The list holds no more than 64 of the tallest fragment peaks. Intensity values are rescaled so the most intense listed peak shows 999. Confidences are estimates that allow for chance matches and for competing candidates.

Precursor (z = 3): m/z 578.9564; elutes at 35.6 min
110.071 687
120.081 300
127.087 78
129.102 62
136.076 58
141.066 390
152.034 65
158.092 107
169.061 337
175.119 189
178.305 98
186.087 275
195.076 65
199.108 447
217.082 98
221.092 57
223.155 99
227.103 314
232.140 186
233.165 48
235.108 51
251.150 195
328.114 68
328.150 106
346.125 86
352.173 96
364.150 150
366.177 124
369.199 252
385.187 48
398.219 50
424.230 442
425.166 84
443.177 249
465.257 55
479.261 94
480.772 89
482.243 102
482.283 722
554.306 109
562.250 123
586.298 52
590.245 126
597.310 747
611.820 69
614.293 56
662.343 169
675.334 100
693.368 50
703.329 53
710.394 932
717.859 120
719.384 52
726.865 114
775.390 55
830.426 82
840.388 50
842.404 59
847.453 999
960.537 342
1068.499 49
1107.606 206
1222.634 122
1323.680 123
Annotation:
m/z 175.119: y1 +R
m/z 232.140: y2 +G
m/z 369.199: y3 +H
m/z 482.283: y4 +I
m/z 597.310: y5 +D
m/z 710.394: y6 +L
m/z 847.453: y7 +H
m/z 424.230: y7^2+
m/z 960.537: y8 +L
m/z 480.772: y8^2+
m/z 1107.606: y9 +F
m/z 554.306: y9^2+
m/z 1222.634: y10 +D
m/z 611.820: y10^2+
m/z 1323.680: y11 +T
m/z 662.343: y11^2+
m/z 726.865: y12^2+ +E
m/z 775.390: y13^2+ +P
m/z 186.087: b2 +AN
m/z 352.173: y3-NH3
m/z 465.257: y4-NH3
m/z 693.368: y6-NH3
m/z 830.426: y7-NH3
m/z 717.859: y12-H2O^2+
m/z 169.061: b2-NH3
m/z 158.092: a2
m/z 199.108: int. PE-CO
m/z 217.082: int. TD
m/z 223.155: int. LH-CO
m/z 227.103: int. PE
m/z 251.150: int. LH
m/z 328.114: int. ETD-H2O
m/z 328.150: int. PET
m/z 346.125: int. ETD
m/z 364.150: int. TDF
m/z 366.177: int. HLD
m/z 398.219: int. FLH
m/z 443.177: int. PETD
m/z 479.261: int. LHLD
m/z 590.245: int. PETDF
m/z 703.329: int. PETDFL
m/z 110.071: immonium H
m/z 120.081: immonium F
Candidates, best first:
  ANPETDFLHLDIHGR - 99%
Formula: C76H115N23O24
Calculated monoisotopic mass: 1733.8485 Da
Precursor error: -0.7 ppm
Bonds covered: 13 of 14
Neutral mass: 1733.847 Da
Stretches of unproven order: A1-N2

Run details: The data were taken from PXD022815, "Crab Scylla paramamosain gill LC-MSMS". The origin of the sample is Scylla paramamosain. Digestion of the proteins employed trypsin. The peptide ions were fragmented by HCD; the mass spectrometer was Orbitrap Fusion Lumos.